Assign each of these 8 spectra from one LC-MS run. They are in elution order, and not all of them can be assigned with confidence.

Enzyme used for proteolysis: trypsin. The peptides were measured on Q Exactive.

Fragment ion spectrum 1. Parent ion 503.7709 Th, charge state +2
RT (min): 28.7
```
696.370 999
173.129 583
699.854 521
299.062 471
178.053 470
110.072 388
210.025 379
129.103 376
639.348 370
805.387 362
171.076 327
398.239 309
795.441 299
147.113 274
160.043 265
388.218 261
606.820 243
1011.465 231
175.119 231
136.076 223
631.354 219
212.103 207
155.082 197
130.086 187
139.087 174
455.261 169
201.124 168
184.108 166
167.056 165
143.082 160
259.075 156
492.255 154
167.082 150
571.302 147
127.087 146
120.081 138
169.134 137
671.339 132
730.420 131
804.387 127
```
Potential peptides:
1) [Carbamidomethyl]-GPVGPSGPPGK (prob. 70%)
2) other (prob. 30%)
Assigned peaks:
y1-H2O 129.103
y1-NH3 130.086
y1 147.113
a2 184.108
b2 212.103
y4 398.239
y5 455.261
y7 639.348
y8 696.370
y9 795.441

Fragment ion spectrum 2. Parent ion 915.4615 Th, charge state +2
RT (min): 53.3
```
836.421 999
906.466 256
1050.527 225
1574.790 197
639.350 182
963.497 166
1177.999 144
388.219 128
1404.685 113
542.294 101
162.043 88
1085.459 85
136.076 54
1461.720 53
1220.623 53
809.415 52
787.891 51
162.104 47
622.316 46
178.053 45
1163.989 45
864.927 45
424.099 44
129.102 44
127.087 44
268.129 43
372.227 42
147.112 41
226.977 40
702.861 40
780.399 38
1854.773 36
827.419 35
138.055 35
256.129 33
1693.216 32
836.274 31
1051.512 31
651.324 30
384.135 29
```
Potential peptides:
1) TGPP[Oxidation]GPSGISGPP[Oxidation]GPP[Oxidation]GPAGK (prob. 70%)
2) TGPP[Oxidation]GPSGISGPP[Oxidation]GPPGP[Oxidation]AGK (prob. 5%)
3) other (prob. 25%)
Localization is not certain.
Assigned peaks for the first candidate:
y1-H2O 129.102
y1 147.112
b3 256.129
int(GPP[Oxidation]) 268.129
y4 372.227
y6 542.294
y7-NH3 622.316
y7 639.350
y16²⁺ 702.861
b9 780.399
y18²⁺ 787.891
y9 809.415
y19-H2O²⁺ 827.419
y19²⁺ 836.421
y20²⁺ 864.927
y10 906.466
y11 963.497
y12 1050.527
y14 1220.623
y16 1404.685
y17 1461.720
y18 1574.790

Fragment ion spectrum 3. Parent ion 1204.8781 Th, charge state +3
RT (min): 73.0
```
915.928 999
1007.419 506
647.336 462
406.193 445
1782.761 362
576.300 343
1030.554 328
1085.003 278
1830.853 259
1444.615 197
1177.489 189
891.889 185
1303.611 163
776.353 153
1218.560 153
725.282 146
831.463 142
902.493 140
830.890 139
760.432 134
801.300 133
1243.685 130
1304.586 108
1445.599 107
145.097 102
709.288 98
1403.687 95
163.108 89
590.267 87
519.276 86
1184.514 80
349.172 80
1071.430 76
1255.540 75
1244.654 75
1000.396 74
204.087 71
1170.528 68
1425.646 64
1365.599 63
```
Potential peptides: not identified

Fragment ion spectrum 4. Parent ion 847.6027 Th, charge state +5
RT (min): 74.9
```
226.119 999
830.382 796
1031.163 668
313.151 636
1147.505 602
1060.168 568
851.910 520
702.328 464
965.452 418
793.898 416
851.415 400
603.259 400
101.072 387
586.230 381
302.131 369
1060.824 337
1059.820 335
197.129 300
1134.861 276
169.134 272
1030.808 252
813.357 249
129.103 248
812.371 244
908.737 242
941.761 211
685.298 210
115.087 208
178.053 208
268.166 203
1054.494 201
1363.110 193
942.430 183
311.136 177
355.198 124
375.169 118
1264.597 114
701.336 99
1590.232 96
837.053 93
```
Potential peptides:
1) QAQQM[Oxidation]VQPQSPVAVSQSKPGC[Carbamidomethyl]YDN[Deamidated]GKHYQINQQWER with an M+2 precursor (prob. 90%)
Assigned peaks:
a1 101.072
int(PV-CO) 169.134
int(PV) 197.129
int(QP) 226.119
int(PVA) 268.166
b3-NH3 311.136
int(PQS) 313.151
int(SPVA) 355.198
int(QM[Oxidation]V) 375.169
b5-NH3 586.230
b5 603.259
b6-NH3 685.298
y10²⁺ 701.336
b6 702.328
y12²⁺ 793.898
b7-H2O 812.371
b7-NH3 813.357
b7 830.382
y20³⁺ 837.053
y13²⁺ 851.415
y13²⁺+i 851.910
y22³⁺ 908.737
y23³⁺ 941.761
y24³⁺ 965.452
y26³⁺ 1030.808
y27³⁺ 1059.820
y29³⁺ 1134.861
y18²⁺ 1147.505
y9 1264.597

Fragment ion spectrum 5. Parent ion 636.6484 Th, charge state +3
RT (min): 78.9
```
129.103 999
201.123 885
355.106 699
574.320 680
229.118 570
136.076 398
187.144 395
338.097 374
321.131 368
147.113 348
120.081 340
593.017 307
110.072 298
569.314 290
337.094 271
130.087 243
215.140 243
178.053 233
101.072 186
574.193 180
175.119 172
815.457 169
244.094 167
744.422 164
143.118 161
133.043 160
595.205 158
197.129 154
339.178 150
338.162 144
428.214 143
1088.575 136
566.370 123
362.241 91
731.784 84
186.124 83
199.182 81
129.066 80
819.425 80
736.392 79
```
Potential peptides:
1) DLLENSM[Oxidation]LC[Carbamidomethyl]AGIPDSKK with an M+1 precursor (prob. 90%)
Assigned peaks:
y1-H2O 129.103
y1-NH3 130.087
Imm-C(cam) 133.043
y1 147.113
a2 201.123
b2 229.118
y3 362.241
int(PDSK) 428.214
y5 574.320
y7 744.422
y8 815.457
y10 1088.575

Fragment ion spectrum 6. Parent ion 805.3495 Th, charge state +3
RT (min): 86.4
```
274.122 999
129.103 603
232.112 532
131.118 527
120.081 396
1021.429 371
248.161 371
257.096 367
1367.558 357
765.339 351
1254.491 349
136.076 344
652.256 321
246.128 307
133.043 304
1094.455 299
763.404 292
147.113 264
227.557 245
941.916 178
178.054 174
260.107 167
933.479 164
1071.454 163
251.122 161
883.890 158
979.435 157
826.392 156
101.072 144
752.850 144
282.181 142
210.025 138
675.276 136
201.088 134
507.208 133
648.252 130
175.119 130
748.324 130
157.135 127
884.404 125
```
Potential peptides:
1) IC[Carbamidomethyl]VC[Carbamidomethyl]DN[Deamidated]GKVLC[Carbamidomethyl]DDVIC[Carbamidomethyl]DETK (prob. 90%)
Assigned peaks:
y1-H2O 129.103
Imm-C(cam) 133.043
y1 147.113
int(C[Carbamidomethyl]V-CO) 232.112
a2 246.128
y2 248.161
int(C[Carbamidomethyl]V) 260.107
b2 274.122
b5 648.252
y5 652.256
y11-H2O²⁺ 675.276
y6-NH3 748.324
y6 765.339
y14²⁺ 826.392
y15²⁺ 883.890
y8 979.435
y17²⁺ 1021.429
y9 1094.455
y10 1254.491
y11 1367.558

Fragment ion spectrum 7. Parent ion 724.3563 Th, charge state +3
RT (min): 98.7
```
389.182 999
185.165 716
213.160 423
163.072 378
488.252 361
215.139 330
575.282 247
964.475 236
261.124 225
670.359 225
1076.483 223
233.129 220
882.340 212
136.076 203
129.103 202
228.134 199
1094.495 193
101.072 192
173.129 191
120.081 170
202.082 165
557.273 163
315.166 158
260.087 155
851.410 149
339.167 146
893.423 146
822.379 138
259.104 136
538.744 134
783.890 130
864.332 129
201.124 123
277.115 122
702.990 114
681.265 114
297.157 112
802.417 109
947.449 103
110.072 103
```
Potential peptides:
1) EINLAPDSSSVVVSGLM[Oxidation]VATK and a calcium ion in place of two protons (+37.947 Da), position not fixed by the fragments (prob. 35%)
2) other (prob. 65%)
Assigned peaks:
y1-H2O 129.103
y4-NH3²⁺ 201.124
a2 215.139
b3-H2O 339.167
y17²⁺ 851.410

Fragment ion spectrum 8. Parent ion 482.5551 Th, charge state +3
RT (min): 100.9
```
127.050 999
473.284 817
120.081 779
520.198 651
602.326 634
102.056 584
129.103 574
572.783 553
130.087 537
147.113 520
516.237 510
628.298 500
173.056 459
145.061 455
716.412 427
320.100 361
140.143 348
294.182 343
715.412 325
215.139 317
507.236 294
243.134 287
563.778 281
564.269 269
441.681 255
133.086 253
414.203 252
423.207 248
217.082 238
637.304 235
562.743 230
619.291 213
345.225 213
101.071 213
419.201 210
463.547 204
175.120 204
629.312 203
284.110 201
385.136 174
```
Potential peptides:
1) GDELADSALEIFK with a calcium ion in place of two protons (+37.947 Da); the site is not settled (prob. 40%)
2) other (prob. 60%)
Assigned peaks:
Imm-E 102.056
Imm-F 120.081
y1-H2O 129.103
y1-NH3 130.087
a2 145.061
y1 147.113
b2 173.056
y2 294.182
y12³⁺ 463.547
y9-H2O²⁺ 507.236
y9²⁺ 516.237
y10-H2O²⁺ 563.778
y10-NH3²⁺ 564.269
y10²⁺ 572.783
y11-H2O²⁺ 628.298
y11²⁺ 637.304